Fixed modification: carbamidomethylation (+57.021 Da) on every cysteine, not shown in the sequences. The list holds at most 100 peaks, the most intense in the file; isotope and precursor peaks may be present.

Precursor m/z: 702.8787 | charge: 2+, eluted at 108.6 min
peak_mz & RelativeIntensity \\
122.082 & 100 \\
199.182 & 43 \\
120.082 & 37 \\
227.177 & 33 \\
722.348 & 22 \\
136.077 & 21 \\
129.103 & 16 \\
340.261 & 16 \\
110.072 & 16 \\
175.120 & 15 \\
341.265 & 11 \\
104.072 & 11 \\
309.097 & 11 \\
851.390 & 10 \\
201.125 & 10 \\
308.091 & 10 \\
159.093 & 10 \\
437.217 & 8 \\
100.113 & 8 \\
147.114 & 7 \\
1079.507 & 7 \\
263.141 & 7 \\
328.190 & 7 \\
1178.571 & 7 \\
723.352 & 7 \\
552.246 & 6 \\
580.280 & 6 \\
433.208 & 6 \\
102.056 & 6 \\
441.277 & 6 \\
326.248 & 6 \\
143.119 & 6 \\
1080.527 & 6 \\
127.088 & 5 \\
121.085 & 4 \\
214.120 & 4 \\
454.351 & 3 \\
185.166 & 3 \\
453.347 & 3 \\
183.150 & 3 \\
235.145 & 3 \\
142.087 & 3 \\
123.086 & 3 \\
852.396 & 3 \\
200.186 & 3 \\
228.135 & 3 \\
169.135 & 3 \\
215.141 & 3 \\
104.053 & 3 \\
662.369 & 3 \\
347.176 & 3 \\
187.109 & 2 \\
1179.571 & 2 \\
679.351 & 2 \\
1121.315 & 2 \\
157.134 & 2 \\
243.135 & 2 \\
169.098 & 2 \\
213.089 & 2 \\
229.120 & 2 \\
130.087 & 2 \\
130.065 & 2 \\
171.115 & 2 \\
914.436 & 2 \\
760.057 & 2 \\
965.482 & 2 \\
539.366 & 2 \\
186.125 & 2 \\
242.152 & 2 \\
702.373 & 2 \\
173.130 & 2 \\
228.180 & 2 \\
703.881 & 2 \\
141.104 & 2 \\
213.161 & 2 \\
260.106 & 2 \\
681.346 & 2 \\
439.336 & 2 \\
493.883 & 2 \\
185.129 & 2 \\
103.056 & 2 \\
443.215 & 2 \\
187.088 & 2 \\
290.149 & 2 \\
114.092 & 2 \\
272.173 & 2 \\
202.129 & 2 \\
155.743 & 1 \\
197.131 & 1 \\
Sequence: LLVDIEGLDFDR
P(correct): 0.99
Modified residues: none; Molecular formula: C63H101N15O21; Matched intensity: 38%; Bond coverage: 9 of 11; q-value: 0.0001; Protein: Alpha-1,4 glucan phosphorylase (IscW_ISCW000885, B7P5Y3); Position in protein: 321-332
What each peak is:
m/z 175.120: y(1)+ +R
m/z 290.149: y(2)+ +D
m/z 437.217: y(3)+ +F
m/z 552.246: y(4)+ +D
m/z 722.348: y(6)+ +GL
m/z 851.390: y(7)+ +E
m/z 1079.507: y(9)+ +DI
m/z 1178.571: y(10)+ +V
m/z 227.177: b(2)+ +LL
m/z 326.248: b(3)+ +V
m/z 441.277: b(4)+ +D
m/z 199.182: a(2)+
m/z 328.190: LVD internal
m/z 102.056: Imm-E
m/z 120.082: Imm-F
m/z 121.085: Imm-F 13C
m/z 200.186: a(2)+ 13C
m/z 228.180: b(2)+ 13C
m/z 723.352: y(6)+ 13C
m/z 852.396: y(7)+ 13C
m/z 1179.571: y(10)+ 13C

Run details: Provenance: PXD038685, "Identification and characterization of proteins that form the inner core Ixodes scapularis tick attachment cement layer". Organisms in this study: Ixodes scapularis and Oryctolagus cuniculus. The sample: extract: urea protein extract, trypsin digest. The protein sample was treated with trypsin for digestion. Instrument used: Q Exactive HF.